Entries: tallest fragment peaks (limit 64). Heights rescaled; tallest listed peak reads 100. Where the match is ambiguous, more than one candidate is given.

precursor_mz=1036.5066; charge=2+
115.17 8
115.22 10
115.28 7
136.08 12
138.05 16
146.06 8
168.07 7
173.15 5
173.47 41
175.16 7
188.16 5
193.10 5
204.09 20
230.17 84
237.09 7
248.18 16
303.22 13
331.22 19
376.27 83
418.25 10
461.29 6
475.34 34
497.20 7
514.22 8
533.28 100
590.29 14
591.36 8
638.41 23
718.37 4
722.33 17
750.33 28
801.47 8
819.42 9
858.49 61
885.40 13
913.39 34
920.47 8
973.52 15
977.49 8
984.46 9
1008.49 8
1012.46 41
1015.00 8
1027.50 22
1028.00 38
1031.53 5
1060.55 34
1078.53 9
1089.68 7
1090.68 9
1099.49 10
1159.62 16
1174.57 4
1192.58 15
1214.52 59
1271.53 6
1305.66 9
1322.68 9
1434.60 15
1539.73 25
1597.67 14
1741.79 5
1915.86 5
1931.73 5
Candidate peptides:
#1 (tmt)-TSDGC(cam)YVSD(cam)YYVK(tmt) [55%]
#2 something unlisted [45%]
Precursor neutral mass: 2070.999 Da
Identified fragments: 376.27 = y1; 475.34 = y2; 638.41 = y3; 801.47 = y4; 973.52 = y5; 1060.55 = y6; 1159.62 = y7; 1322.68 = y8; 1539.73 = y10; 1741.79 = y12; 331.22 = b1; 418.25 = b2; 533.28 = b3; 590.29 = b4; 750.33 = b5; 913.39 = b6; 1012.46 = b7; 1099.49 = b8; 1271.53 = b9; 1434.60 = b10; 1597.67 = b11; 1305.66 = y8-NH3; 303.22 = a1; 722.33 = a5; 885.40 = a6; 984.46 = a7; 1027.50 = p-H2O 2+; 136.08 = imm Y; 230.17 = whole tag; 1028.00 = p-H2O 2+ 13C

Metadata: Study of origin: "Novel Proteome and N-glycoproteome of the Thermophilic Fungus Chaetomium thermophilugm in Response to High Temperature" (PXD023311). The sample comes from Thermochaetoides thermophila. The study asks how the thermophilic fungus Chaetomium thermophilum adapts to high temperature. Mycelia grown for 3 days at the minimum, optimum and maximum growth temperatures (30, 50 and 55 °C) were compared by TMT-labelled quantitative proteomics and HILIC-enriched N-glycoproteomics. Protein digestion was performed with trypsin. Acquired on Q Exactive Plus with HCD.